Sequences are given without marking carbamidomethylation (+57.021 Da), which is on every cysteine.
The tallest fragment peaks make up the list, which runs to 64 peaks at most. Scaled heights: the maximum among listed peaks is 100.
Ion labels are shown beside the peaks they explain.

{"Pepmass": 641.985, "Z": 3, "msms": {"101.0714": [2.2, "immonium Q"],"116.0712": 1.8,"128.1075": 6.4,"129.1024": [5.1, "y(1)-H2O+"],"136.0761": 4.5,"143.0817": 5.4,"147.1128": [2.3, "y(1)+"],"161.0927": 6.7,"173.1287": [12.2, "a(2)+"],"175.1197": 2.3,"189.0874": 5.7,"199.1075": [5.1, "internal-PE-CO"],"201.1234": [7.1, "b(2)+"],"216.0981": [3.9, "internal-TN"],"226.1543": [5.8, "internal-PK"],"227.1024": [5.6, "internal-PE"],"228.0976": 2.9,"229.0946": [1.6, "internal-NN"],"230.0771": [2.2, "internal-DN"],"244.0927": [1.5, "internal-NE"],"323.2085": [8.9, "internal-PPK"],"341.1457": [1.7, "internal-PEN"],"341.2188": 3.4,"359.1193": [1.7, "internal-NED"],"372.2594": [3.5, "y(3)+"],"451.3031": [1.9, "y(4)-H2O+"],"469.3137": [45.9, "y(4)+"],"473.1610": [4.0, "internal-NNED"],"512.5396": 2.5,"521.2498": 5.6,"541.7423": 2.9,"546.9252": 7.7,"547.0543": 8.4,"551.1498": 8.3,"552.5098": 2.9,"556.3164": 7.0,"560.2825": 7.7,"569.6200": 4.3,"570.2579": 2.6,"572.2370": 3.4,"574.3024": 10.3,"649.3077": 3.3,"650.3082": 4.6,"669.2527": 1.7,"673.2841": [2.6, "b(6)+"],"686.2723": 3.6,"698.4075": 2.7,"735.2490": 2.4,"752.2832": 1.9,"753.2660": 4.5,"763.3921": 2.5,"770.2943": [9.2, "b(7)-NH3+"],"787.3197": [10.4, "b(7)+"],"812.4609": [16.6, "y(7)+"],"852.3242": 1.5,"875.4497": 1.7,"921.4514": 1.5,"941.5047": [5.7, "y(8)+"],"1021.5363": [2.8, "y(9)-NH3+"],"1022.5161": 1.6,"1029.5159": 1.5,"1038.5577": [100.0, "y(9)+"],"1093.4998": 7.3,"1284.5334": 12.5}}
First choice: VTNNEDNVPENTQPPKK, 99%
Formula: C80H130N24O31 | Theoretical neutral mass: 1922.9334 Da | Intensity explained: 62% | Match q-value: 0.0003 | Protein: Uncharacterized protein (Tb10.61.2190, Q388F0) | Protein positions: 283-299 | Taxon: Trypanosoma brucei | Stretches of unproven order: V1-T2, N3-D6, N11-Q13, P15-K16

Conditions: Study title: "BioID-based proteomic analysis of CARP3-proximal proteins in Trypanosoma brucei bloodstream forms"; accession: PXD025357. Biological source: Trypanosoma brucei. The sample: material: cells; time: bloodstream form. Proteins were subjected to digestion with trypsin. Data acquired on Q Exactive. Processing: isotope clusters collapsed and converted to charge 1; other peaks left as measured.